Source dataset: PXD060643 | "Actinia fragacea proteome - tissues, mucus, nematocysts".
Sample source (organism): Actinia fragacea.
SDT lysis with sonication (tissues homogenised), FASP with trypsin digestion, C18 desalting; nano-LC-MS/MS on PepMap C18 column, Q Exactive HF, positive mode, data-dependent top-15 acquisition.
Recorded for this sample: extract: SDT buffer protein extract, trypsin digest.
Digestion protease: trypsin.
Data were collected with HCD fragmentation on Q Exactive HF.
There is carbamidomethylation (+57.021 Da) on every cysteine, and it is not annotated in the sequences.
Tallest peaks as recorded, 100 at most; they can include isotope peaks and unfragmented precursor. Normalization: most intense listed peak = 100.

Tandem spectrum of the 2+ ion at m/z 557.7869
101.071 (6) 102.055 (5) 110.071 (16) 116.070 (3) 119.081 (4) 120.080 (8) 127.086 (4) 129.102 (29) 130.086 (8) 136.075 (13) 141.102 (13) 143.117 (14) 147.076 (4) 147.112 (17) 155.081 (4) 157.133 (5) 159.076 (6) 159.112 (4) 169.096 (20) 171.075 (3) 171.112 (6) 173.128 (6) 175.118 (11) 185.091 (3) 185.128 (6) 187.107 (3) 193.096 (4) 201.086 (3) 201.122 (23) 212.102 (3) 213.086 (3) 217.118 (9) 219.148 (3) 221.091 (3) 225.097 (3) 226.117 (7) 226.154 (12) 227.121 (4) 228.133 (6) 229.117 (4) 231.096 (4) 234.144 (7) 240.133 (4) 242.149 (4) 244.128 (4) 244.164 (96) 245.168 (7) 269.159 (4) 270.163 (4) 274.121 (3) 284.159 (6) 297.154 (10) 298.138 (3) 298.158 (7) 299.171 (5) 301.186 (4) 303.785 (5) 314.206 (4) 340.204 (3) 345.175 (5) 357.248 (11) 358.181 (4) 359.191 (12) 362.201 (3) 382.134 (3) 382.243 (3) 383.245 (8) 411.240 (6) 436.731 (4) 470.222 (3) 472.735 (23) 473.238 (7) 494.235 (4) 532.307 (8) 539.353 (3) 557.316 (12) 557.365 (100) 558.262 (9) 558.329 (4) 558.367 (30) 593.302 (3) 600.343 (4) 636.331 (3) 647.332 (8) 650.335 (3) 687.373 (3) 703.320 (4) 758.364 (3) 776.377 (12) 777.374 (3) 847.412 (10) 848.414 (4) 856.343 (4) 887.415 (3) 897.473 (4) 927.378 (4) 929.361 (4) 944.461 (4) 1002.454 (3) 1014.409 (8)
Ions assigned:
  129.10 y1-H2O
  472.74 y9++
  147.11 y1
  143.12 a2
  776.38 y7
  847.41 y8
  217.12 y2-NH3
  647.33 y6
  130.09 y1-NH3
  532.31 y5
  473.24 y9++ isotope
  234.14 y2
  171.11 b2
  101.07 Q immonium
  345.18 y3-NH3
  102.06 E immonium
  848.41 y8 isotope
  944.46 y9
  362.20 y3
  758.36 y7-H2O
  777.37 y7 isotope
Candidate: GIPAEN[+0.9840]AVQSK (99%)
Elemental formula: C47H79N13O18; Calculated monoisotopic mass: 1113.5666 Da; Precursor mass error: -6.6 ppm; Share of listed intensity explained: 22%; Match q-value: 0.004; From protein: Beta-hexosaminidase (LOC116287940, A0A6P8HD84); Observed mass: 1113.559 Da